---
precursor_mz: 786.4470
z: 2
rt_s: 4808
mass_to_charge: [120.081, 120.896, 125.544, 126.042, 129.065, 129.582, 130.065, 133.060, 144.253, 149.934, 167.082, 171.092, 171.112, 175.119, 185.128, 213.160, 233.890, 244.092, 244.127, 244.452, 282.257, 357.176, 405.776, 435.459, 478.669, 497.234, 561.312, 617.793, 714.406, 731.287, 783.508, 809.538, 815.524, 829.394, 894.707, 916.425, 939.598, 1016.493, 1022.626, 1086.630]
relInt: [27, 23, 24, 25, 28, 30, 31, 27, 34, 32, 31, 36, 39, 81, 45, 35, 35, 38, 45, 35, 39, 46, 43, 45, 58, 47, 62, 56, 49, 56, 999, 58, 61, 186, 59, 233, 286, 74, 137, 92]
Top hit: LASDVM(+15.99)GVPTLLLAR [fairly confident]
Elemental formula: C69H122N18O21S
Monoisotopic mass: 1570.8753 Da
Cleavages seen: 5 of 14
From protein: Isocitrate lyase (THSYN_16275, A0A2K8UAA6)
Species: Candidatus Thiodictyon
Measured neutral mass: 1570.879 Da
Peak assignments: y1 at 175.119 | y7 at 783.508 | y9 at 939.598 | y10 at 1086.630 | b2 at 185.128

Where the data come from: Organism of origin: Candidatus Thiodictyon syntrophicum str. Cad16. Recorded for this sample: strain: Cad16T; genome: GCA_002813775.1; material: cells from in situ dialysis bag culture; medium: autotrophic Pfennig's medium II; setting: Lake Cadagno chemocline, in situ. The peptides result from digestion with trypsin. For these measurements the instrument was Q Exactive and fragmentation was done by HCD.